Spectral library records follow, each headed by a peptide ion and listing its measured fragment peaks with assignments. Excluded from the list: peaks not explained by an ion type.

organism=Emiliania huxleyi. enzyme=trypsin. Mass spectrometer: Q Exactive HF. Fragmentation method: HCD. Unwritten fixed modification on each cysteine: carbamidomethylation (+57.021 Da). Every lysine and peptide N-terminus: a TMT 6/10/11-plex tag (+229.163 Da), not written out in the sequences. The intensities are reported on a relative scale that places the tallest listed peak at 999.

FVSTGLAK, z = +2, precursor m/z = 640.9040
120.081: 32 [imm. F]
230.170: 999 [whole tag]
349.244: 85 [a1]
376.276: 260 [y1]
377.239: 186 [b1]
447.313: 77 [y2]
476.307: 63 [b2]
560.398: 18 [y3]
563.340: 32 [b3]
617.418: 31 [y4]
664.386: 19 [b4]
721.409: 27 [b5]
805.499: 40 [y6]
904.567: 30 [y7]
905.529: 21 [b7]
Conf.: secure, 99%

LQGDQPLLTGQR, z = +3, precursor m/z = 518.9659
101.071: 219 [imm. Q]
112.087: 52 [imm. R-NH3]
141.066: 41 [TG-H2O internal]
145.061: 47 [GD-CO internal]
157.109: 33 [y1-H2O]
158.093: 128 [y1-NH3]
159.077: 45 [TG internal]
173.056: 258 [GD internal]
175.119: 519 [y1]
183.149: 876 [PL-CO internal]
186.088: 112 [QG internal]
187.144: 38 [LT-CO internal]
211.144: 291 [PL internal]
215.139: 89 [LT internal]
226.119: 78 [QP internal]
230.170: 999 [whole tag]
244.093: 20 [DQ internal]
269.124: 66 [TGQ-H2O internal]
286.151: 77 [y2-NH3]
287.135: 55 [TGQ internal]
301.114: 20 [QGD internal]
303.178: 73 [y2]
315.259: 343 [a1]
324.229: 39 [PLL internal]
343.173: 69 [y3-NH3]
343.254: 869 [b1]
360.199: 280 [y3]
443.237: 19 [y4-H2O]
443.318: 86 [a2]
444.221: 99 [y4-NH3]
461.247: 725 [y4]
471.313: 697 [b2]
500.341: 18 [a3]
511.309: 188 [b3-NH3]
528.335: 319 [b3]
556.321: 97 [y5-H2O]
557.304: 67 [y5-NH3]
574.331: 939 [y5]
626.334: 40 [b4-NH3]
643.361: 887 [b4]
669.405: 21 [y6-H2O]
687.416: 198 [y6]
743.424: 76 [a5]
753.407: 18 [b5-H2O]
754.393: 53 [b5-NH3]
771.420: 504 [b5]
784.468: 212 [y7]
981.555: 32 [b7]
Conf.: secure, 99%

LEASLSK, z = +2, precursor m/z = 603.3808
230.171: 999 [whole tag]
315.260: 90 [a1]
343.255: 100 [b1]
359.249: 11 [y1-NH3]
376.276: 204 [y1]
444.303: 28 [a2]
463.308: 70 [y2]
472.297: 78 [b2]
543.335: 32 [b3]
576.392: 26 [y3]
612.357: 13 [b4-H2O]
630.367: 59 [b4]
663.425: 17 [y4]
734.462: 23 [y5]
743.450: 16 [b5]
863.503: 16 [y6]
Conf.: secure, 98%

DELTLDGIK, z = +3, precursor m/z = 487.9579
102.055: 15 [imm. E]
187.144: 98 [LT-CO internal]
197.129: 56 [LT-H2O internal]
201.123: 51 [LD-CO internal]
215.139: 32 [LT internal]
229.118: 63 [LD internal]
230.170: 764 [whole tag]
286.140: 19 [LDG internal]
317.203: 18 [a1]
330.166: 11 [TLD internal]
345.197: 177 [b1]
359.249: 41 [y1-NH3]
376.276: 999 [y1]
429.266: 35 [y6-H2O(2+)]
446.245: 115 [a2]
474.240: 317 [b2]
546.382: 175 [y3]
587.324: 190 [b3]
643.398: 16 [y4-H2O]
660.377: 25 [a4]
661.408: 49 [y4]
670.361: 188 [b4-H2O]
688.372: 95 [b4]
916.482: 13 [b6]
Conf.: secure, 99%

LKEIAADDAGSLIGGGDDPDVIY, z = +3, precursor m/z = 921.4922
136.076: 303 [imm. Y]
172.072: 41 [GGG internal]
182.082: 215 [y1]
230.077: 75 [GGD internal]
230.171: 664 [whole tag]
287.099: 64 [GGGD internal]
288.083: 83 [GDD internal]
295.166: 340 [y2]
312.156: 289 [PDV internal]
315.260: 72 [a1]
328.114: 188 [DDP internal]
343.255: 124 [b1]
345.104: 57 [GGDD internal]
350.760: 39 [b2(2+)]
415.281: 244 [b3(2+)]
425.240: 44 [PDVI internal]
471.823: 161 [b4(2+)]
507.343: 239 [b5(2+)]
542.861: 110 [b6(2+)]
600.375: 458 [b7(2+)]
648.883: 63 [b8-H2O(2+)]
657.888: 999 [b8(2+)]
693.406: 190 [b9(2+)]
712.911: 43 [b10-H2O(2+)]
721.917: 312 [b10(2+)]
756.428: 562 [b11-H2O(2+)]
765.434: 289 [b11(2+)]
812.970: 188 [b12-H2O(2+)]
821.974: 89 [b12(2+)]
829.556: 49 [b3]
942.638: 38 [b4]
Conf.: secure, 99%

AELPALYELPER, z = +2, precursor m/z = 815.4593
102.055: 21 [imm. E]
112.087: 36 [imm. R-NH3]
136.076: 174 [imm. Y]
157.109: 20 [y1-H2O]
158.093: 84 [y1-NH3]
175.119: 415 [y1]
230.170: 999 [whole tag]
273.213: 138 [a1]
282.182: 57 [LPA internal]
301.207: 216 [b1]
384.188: 96 [y3-NH3]
401.215: 66 [y3]
402.255: 147 [a2]
430.250: 410 [b2]
445.244: 17 [PALY internal]
497.272: 25 [y4-NH3]
514.299: 164 [y4]
515.340: 53 [a3]
543.334: 138 [b3]
574.287: 23 [PALYE internal]
640.386: 20 [b4]
711.424: 90 [b5]
824.508: 82 [b6]
987.570: 33 [b7]
1087.579: 83 [y9]
1116.614: 31 [b8]
Conf.: secure, 99%